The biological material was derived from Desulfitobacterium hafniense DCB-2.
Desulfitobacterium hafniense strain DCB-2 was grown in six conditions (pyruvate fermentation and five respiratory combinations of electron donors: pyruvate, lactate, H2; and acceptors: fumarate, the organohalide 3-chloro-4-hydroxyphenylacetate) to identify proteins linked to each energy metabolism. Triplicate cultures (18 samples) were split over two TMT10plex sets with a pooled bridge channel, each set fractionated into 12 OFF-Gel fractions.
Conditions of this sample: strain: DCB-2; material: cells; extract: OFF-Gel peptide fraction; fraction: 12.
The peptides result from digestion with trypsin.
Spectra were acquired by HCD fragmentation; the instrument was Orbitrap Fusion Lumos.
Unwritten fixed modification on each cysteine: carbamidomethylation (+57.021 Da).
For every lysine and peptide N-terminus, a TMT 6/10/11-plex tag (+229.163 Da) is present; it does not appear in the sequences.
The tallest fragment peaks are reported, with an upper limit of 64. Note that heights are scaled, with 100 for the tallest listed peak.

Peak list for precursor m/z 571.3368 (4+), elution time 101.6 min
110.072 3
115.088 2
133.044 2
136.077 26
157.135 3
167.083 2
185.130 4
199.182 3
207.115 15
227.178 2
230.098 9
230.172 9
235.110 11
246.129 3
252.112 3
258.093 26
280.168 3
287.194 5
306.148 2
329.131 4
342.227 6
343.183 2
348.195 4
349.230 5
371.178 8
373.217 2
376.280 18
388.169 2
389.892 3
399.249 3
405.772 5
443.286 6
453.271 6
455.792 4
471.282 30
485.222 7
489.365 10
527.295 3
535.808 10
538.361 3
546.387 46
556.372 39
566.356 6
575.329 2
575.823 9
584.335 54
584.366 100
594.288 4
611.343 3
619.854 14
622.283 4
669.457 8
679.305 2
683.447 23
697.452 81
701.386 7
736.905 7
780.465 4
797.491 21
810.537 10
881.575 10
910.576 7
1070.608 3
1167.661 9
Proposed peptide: GPSIIIAYAPCINHGLK
Posterior probability: 99%
Chemical formula: C99[13C]8H174N24[15N]2O26S; Theoretical neutral mass: 2281.3022 Da; Precursor error: +6.9 ppm; Explained intensity: 95%; Bond coverage: 15 of 16; Stretches of unproven order: P2-S3
Ion assignments:
110.072: Imm-H
133.044: Imm-C(cam)
136.077: Imm-Y
157.135: IA-CO internal
185.130: IA internal
199.182: II-CO internal
207.115: AY-CO internal
227.178: II internal
230.098: PC-CO internal
230.172: whole tag
235.110: AY internal
252.112: NH internal
258.093: PC internal
287.194: b1
306.148: AYA internal
329.131: APC internal
342.227: y4²⁺
348.195: IAY internal
371.178: PCI internal
376.280: y1
388.169: CIN internal
389.892: y8³⁺
399.249: y5²⁺
443.286: a3
453.271: b3-H2O
455.792: y6²⁺
471.282: b3
485.222: PCIN internal
489.365: y2
527.295: y7-NH3²⁺
535.808: y7²⁺
546.387: y3
556.372: a4
566.356: b4-H2O
575.823: y8-NH3²⁺
584.335: y8²⁺
584.366: b4
611.343: y9-NH3²⁺
619.854: y9²⁺
622.283: PCINH internal
669.457: a5
679.305: PCINHG internal
683.447: y4
697.452: b5
701.386: y10²⁺
736.905: y11²⁺
780.465: y5-NH3
797.491: y5
810.537: b6
881.575: b7
910.576: y6
1070.608: y7
1167.661: y8